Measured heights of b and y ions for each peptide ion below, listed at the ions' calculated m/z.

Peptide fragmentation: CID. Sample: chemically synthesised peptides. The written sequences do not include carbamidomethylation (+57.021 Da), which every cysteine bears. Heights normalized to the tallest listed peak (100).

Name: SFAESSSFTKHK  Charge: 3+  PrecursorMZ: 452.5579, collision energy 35
147.113 [2] = y1
235.108 [100] = b2
257.161 [1] = y4++
284.172 [6] = y2
306.145 [15] = b3
330.695 [1] = y5++
374.211 [2] = y6++
412.267 [2] = y3
417.727 [12] = y7++
435.187 [14] = b4
513.314 [2] = y4
522.219 [2] = b5
536.751 [2] = b10++
605.280 [4] = b11++
609.251 [1] = b6
634.817 [19] = y11++
660.383 [2] = y5
696.284 [1] = b7
747.415 [1] = y6
834.447 [1] = y7
843.352 [1] = b8
921.479 [1] = y8
944.400 [1] = b9
1072.495 [1] = b10

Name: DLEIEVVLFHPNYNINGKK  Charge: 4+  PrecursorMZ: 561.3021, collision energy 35
187.124 [1] = y5+++
223.640 [1] = y4++
225.138 [1] = y6+++
229.118 [24] = b2
275.208 [1] = y2
279.492 [1] = y7+++
280.182 [1] = y5++
317.507 [1] = y8+++
332.229 [1] = y3
337.203 [1] = y6++
358.161 [16] = b3
395.544 [2] = y10+++
418.735 [1] = y7++
444.567 [2] = y11+++
446.272 [2] = y4
471.245 [9] = b4
482.261 [8] = y12+++
515.284 [16] = y13+++
524.283 [4] = y9++
548.307 [23] = y14+++
591.321 [30] = y15+++
592.812 [8] = y10++
598.322 [1] = b10++
600.288 [3] = b5
629.016 [98] = y16+++
666.346 [100] = y11++
699.356 [2] = b6
699.365 [2] = b18+++
703.869 [1] = b12++
722.888 [21] = y12++
772.423 [23] = y13++
785.401 [1] = b13++
798.424 [2] = b7
821.957 [21] = y14++
836.462 [1] = y7
842.422 [1] = b14++
886.478 [14] = y15++
898.965 [1] = b15++
911.508 [1] = b8
950.505 [1] = y8
984.497 [1] = b17++
1007.541 [1] = y17++
1047.558 [1] = y9
1048.544 [1] = b18++
1058.577 [1] = b9
1184.617 [1] = y10
1195.636 [1] = b10

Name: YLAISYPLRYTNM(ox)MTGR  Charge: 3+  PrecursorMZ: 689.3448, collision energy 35
232.140 [1] = y2
232.618 [1] = y4++
277.155 [35] = b2
306.136 [2] = y5++
333.188 [1] = y3
348.192 [31] = b3
363.157 [1] = y6++
413.681 [4] = y7++
461.276 [22] = b4
464.229 [4] = y4
495.213 [2] = y8++
539.308 [5] = b9++
548.308 [8] = b5
611.264 [5] = y5
629.805 [5] = y10++
671.364 [62] = b11++
678.332 [76] = y11++
711.371 [7] = b6
725.307 [8] = y6
728.385 [4] = b12++
759.863 [73] = y12++
808.424 [1] = b7
826.355 [9] = y7
859.921 [100] = y14++
917.947 [2] = b15++
921.508 [1] = b8
946.458 [4] = b16++
951.982 [14] = y16++
989.418 [2] = y8
1077.609 [1] = b9
1145.519 [1] = y9

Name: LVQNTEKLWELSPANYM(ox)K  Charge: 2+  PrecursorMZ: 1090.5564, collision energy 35
341.218 [3] = b3
455.261 [6] = b4
457.212 [11] = y3
556.309 [7] = b5
571.254 [13] = y4
621.330 [1] = b10++
627.795 [1] = y10++
642.292 [7] = y5
684.337 [1] = y11++
685.352 [16] = b6
721.388 [7] = b12++
739.344 [100] = y6
748.384 [3] = y12++
805.433 [2] = b14++
813.446 [12] = b7
826.376 [90] = y7
862.454 [2] = b15++
920.451 [2] = y15++
926.531 [65] = b8
939.460 [42] = y8
943.986 [12] = b16++
1017.504 [2] = b17++
1068.503 [58] = y9
1112.610 [34] = b9
1241.652 [29] = b10
1254.582 [52] = y10
1354.737 [47] = b11
1367.666 [27] = y11
1441.769 [45] = b12
1495.761 [16] = y12
1538.821 [1] = b13
1609.858 [5] = b14
1624.804 [5] = y13
1723.901 [4] = b15
1725.852 [11] = y14
1839.895 [2] = y15
1886.965 [3] = b16
1967.953 [1] = y16

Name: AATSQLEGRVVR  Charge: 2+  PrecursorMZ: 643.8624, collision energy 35
244.129 [8] = b3
274.187 [9] = y2
331.161 [2] = b4
373.256 [18] = y3
414.756 [3] = y7++
457.738 [12] = b9++
459.220 [7] = b5
478.785 [4] = y8++
507.272 [3] = b10++
529.357 [3] = y4
556.807 [4] = b11++
572.304 [6] = b6
572.825 [27] = y10++
586.378 [68] = y5
608.344 [17] = y11++
701.346 [7] = b7
715.421 [6] = y6
758.368 [3] = b8
828.505 [10] = y7
914.469 [24] = b9
956.564 [2] = y8
1013.537 [19] = b10
1043.596 [4] = y9
1112.606 [100] = b11
1144.643 [1] = y10

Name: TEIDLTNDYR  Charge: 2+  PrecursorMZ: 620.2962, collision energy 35
175.119 [1] = y1
231.098 [41] = b2
338.182 [37] = y2
344.182 [14] = b3
391.196 [1] = y6++
448.709 [1] = y7++
453.209 [9] = y3
459.209 [23] = b4
505.251 [36] = y8++
567.252 [36] = y4
569.772 [3] = y9++
572.293 [29] = b5
668.300 [83] = y5
673.340 [12] = b6
781.384 [31] = y6
787.383 [3] = b7
896.411 [87] = y7
902.410 [25] = b8
1009.495 [100] = y8
1065.474 [5] = b9
1138.537 [1] = y9

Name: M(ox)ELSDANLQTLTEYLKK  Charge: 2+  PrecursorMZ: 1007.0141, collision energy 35
388.292 [8] = y3
390.169 [34] = b3
477.201 [7] = b4
498.292 [4] = y8++
551.355 [34] = y4
562.322 [1] = y9++
592.228 [25] = b5
663.265 [9] = b6
675.885 [3] = y11++
680.398 [24] = y5
711.404 [17] = y12++
768.917 [12] = y13++
777.308 [14] = b7
781.445 [73] = y6
812.433 [28] = y14++
868.975 [99] = y15++
890.392 [29] = b8
894.529 [40] = y7
933.496 [20] = y16++
933.961 [20] = b16++
995.577 [71] = y8
1018.451 [6] = b9
1119.499 [10] = b10
1123.636 [81] = y9
1232.583 [9] = b11
1236.720 [61] = y10
1333.630 [18] = b12
1350.763 [78] = y11
1421.800 [100] = y12
1462.673 [10] = b13
1536.827 [41] = y13
1623.859 [66] = y14
1625.736 [9] = b14
1736.943 [8] = y15
1738.820 [7] = b15
1865.985 [1] = y16
1866.915 [3] = b16

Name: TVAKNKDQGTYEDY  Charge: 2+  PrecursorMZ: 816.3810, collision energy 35
272.160 [1] = b3
297.108 [2] = y2
400.255 [2] = b4
426.151 [2] = y3
443.243 [1] = b8++
471.754 [1] = b9++
514.298 [4] = b5
522.278 [1] = b10++
559.735 [2] = y9++
589.214 [5] = y4
603.809 [3] = b11++
616.757 [3] = y10++
642.393 [6] = b6
668.331 [13] = b12++
680.804 [6] = y11++
690.262 [2] = y5
716.323 [41] = y12++
725.844 [100] = b13++
747.283 [4] = y6
757.420 [23] = b7
765.857 [3] = y13++
875.342 [19] = y7
885.479 [12] = b8
942.500 [4] = b9
990.369 [5] = y8
1043.548 [11] = b10
1118.464 [9] = y9
1206.611 [7] = b11
1232.507 [17] = y10
1335.654 [1] = b12
1360.602 [3] = y11
1431.639 [7] = y12
1450.681 [1] = b13

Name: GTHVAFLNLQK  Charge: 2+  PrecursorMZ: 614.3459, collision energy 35
275.171 [2] = y2
296.135 [23] = b3
307.158 [1] = b6++
308.195 [1] = y5++
388.255 [4] = y3
395.204 [26] = b4
417.248 [1] = y7++
420.722 [1] = b8++
466.241 [18] = b5
477.264 [2] = b9++
502.298 [18] = y4
535.311 [70] = y9++
541.293 [3] = b10++
585.835 [6] = y10++
615.382 [1] = y5
726.393 [17] = b7
762.451 [37] = y6
833.488 [100] = y7
840.436 [7] = b8
932.556 [36] = y8
953.520 [8] = b9
1069.615 [1] = y9
1081.579 [10] = b10